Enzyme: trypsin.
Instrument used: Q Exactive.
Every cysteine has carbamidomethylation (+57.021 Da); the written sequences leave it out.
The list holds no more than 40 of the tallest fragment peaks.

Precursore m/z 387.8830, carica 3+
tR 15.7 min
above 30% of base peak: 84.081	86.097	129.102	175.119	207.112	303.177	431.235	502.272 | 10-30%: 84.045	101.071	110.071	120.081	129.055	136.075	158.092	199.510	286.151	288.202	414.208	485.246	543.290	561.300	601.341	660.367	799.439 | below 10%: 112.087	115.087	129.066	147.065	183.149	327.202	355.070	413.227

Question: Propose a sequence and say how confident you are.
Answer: {"SFKPTVAQQR": 0.99}

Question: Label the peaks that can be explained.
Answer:
175.12: y1 +R
303.18: y2 +Q
431.24: y3 +Q
502.27: y4 +A
601.34: y5 +V
799.44: y7 +PT
561.30: b5
660.37: b6 +V
158.09: y1-NH3
286.15: y2-NH3
413.23: y3-H2O
414.21: y3-NH3
485.25: y4-NH3
543.29: b5-H2O
207.11: a2
327.20: KPT internal
84.05: Q-NH3 immonium
84.08: K-NH3 immonium
101.07: Q immonium
112.09: R-NH3 immonium
120.08: F immonium

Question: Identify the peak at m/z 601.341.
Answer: Peak m/z 601.341 -> y5: the last 5 residues (VAQQR), charge 1+.